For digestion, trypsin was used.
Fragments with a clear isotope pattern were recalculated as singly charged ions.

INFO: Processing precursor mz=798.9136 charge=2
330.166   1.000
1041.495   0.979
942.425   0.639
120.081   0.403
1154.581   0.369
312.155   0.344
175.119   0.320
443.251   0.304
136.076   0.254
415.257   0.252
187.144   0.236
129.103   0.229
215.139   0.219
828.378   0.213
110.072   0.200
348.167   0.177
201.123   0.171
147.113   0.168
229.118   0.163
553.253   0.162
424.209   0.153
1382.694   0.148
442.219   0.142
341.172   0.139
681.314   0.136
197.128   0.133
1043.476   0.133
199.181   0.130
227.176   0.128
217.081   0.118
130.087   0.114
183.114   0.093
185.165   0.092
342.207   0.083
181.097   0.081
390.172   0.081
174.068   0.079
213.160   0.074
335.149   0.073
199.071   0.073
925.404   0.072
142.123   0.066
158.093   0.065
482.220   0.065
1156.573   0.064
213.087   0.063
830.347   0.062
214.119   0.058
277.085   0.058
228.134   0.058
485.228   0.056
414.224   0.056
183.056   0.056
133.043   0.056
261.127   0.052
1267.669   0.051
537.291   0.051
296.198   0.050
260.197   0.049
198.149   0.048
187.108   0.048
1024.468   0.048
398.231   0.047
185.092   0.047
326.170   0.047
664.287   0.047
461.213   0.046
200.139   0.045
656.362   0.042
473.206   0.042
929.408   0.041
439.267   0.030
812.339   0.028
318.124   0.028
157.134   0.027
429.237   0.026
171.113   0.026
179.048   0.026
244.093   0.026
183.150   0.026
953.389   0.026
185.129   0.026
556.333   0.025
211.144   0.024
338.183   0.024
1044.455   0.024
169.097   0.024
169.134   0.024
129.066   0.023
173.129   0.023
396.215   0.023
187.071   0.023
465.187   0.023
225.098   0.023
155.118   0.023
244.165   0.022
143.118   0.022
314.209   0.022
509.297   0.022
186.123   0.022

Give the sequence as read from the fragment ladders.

The precursor ion at m/z 798.9136 carries charge 2+, so its neutral mass is 1595.813 Da.

Start at 19.018 (water plus a proton) and follow the y series from the C-terminus:
y1 175.119: +156.101 = R
y2 335.149: +160.030 = C(+57.02)
y3 482.220: +147.071 = F
y4 553.253: +71.033 = A
y5 681.314: +128.061 = Q
y6 828.378: +147.064 = F
y7 942.425: +114.047 = N
y8 1041.495: +99.070 = V
y9 1154.581: +113.086 = L/I
y10 1267.669: +113.088 = L/I
y11 1382.694: +115.025 = D
From the last y ion to the intact peptide (MH+): 214.13 = a gap (could be L/I + T, in either order)

b-ion ladder, read starting at the N-terminus, from a single proton (1.007):
b2 215.139: +214.132 = a gap (could be L/I + T, in either order)
b3 330.166: +115.027 = D
b4 443.251: +113.085 = L/I
b5 556.333: +113.082 = L/I

So far the sequence reads [gap 214.132]DLLVNFQAFC(+57.02)R, with masses in place of the unread parts. Read L as L or I.

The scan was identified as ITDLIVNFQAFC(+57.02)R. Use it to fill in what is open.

The gap of 214.132 is IT, calculated 214.132.
Whole peptide: calculated 1595.813 Da, measured 1595.813.

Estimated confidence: firm
Annotation: 120.081 (immonium F), 133.043 (immonium C(cam)), 158.093 (y1-NH3), 175.119 (y1), 185.165 (int. IV-CO), 186.123 (int. VN-CO), 187.144 (a2), 197.128 (b2-H2O), 199.071 (int. TD-H2O), 199.181 (int. LI-CO), 201.123 (int. DL-CO), 213.160 (int. IV), 214.119 (int. VN), 215.139 (b2), 217.081 (int. TD), 227.176 (int. LI), 229.118 (int. DL), 312.155 (b3-H2O), 318.124 (y2-NH3), 330.166 (b3), 335.149 (y2), 415.257 (a4), 443.251 (b4), 461.213 (int. NFQA), 465.187 (y3-NH3), 482.220 (y3), 553.253 (y4), 556.333 (b5), 664.287 (y5-NH3), 681.314 (y5), 828.378 (y6), 925.404 (y7-NH3), 942.425 (y7), 1024.468 (y8-NH3), 1041.495 (y8), 1154.581 (y9), 1267.669 (y10), 1382.694 (y11)